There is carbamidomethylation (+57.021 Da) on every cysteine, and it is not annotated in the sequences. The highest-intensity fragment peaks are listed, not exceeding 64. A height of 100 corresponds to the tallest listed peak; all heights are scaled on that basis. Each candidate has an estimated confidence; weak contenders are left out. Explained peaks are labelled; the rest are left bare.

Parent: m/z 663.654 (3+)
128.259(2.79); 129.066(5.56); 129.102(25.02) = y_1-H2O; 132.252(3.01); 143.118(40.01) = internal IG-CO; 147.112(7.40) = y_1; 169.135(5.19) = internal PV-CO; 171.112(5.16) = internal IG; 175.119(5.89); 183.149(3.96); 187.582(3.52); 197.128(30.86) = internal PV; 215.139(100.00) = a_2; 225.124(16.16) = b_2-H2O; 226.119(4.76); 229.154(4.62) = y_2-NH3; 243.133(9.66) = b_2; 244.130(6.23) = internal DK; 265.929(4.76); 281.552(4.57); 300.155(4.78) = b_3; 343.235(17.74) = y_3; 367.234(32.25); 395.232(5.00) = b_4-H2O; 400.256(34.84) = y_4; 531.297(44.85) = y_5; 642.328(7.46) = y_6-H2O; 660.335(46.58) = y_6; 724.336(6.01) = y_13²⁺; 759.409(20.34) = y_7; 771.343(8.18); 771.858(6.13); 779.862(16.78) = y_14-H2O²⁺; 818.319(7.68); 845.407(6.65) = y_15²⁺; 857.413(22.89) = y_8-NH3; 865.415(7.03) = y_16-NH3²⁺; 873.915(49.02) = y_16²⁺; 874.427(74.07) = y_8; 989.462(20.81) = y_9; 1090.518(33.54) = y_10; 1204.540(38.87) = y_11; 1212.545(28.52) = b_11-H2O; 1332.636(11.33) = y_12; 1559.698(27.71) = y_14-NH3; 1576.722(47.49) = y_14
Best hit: EIGIEDKNTDDVEMGPVK
Estimated probability: 0.99
Alternative assignments: none in contention
Molecular formula: C83H137N21O33S; Calculated mass: 1987.9408 Da; Share of listed intensity explained: 90%; Order not fixed by the main ion series: E1-I2, P16-V17

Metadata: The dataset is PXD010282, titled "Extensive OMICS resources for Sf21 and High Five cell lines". Species in the dataset: Spodoptera frugiperda and Trichoplusia ni. Conditions of this sample: strain: High Five; material: cells; extract: tryptic peptides, high pH reversed-phase prefractionated; method: MaxQuant Andromeda peak list, HCD FTMS. Protease for the digest: trypsin. Fragment m/z values are singly charged equivalents where a charge could be assigned, and as recorded otherwise.